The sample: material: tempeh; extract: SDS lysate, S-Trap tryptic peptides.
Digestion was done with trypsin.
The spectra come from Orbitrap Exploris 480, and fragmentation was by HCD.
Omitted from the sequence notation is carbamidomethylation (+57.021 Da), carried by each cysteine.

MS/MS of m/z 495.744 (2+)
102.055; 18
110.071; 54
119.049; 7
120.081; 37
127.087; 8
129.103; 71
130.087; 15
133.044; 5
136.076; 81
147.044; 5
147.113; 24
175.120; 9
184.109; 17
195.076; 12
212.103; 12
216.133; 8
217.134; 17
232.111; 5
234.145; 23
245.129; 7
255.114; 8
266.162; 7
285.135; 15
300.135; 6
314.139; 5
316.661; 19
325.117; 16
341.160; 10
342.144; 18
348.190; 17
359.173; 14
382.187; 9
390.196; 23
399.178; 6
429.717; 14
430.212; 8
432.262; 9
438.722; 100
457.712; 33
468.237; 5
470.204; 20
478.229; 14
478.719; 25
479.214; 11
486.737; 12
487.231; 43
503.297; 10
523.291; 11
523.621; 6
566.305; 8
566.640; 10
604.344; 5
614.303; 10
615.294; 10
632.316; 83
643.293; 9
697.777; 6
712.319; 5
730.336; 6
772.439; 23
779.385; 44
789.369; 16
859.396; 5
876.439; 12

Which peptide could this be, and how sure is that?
{"NPFHFNSK": "very high, 99%"}

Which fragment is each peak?
imm. H = 110.071; imm. F = 120.081; y_1-H2O = 129.103; y_1-NH3 = 130.087; y_1 = 147.113; a_2 = 184.109; b_2-NH3 = 195.076; b_2 = 212.103; y_2-H2O = 216.133; int(PF-CO) = 217.134; y_2 = 234.145; int(PF) = 245.129; int(FH) = 285.135; y_5++ = 316.661; b_3-H2O = 341.160; b_3-NH3 = 342.144; y_3 = 348.190; b_3 = 359.173; int(PFH) = 382.187; y_6++ = 390.196; int(HFN) = 399.178; y_7-H2O++ = 429.717; y_7-NH3++ = 430.212; y_7++ = 438.722; precursor-H2O++ = 486.737; precursor-NH3++ = 487.231; y_5-H2O = 614.303; y_5-NH3 = 615.294; y_5 = 632.316; b_5 = 643.293; int(PFHFNS) = 730.336; y_6 = 779.385; y_7 = 876.439

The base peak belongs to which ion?
That's y_7++ at m/z 438.722, in other words the last 7 residues (PFHFNSK), charge 2+.

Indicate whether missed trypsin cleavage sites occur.
None were missed.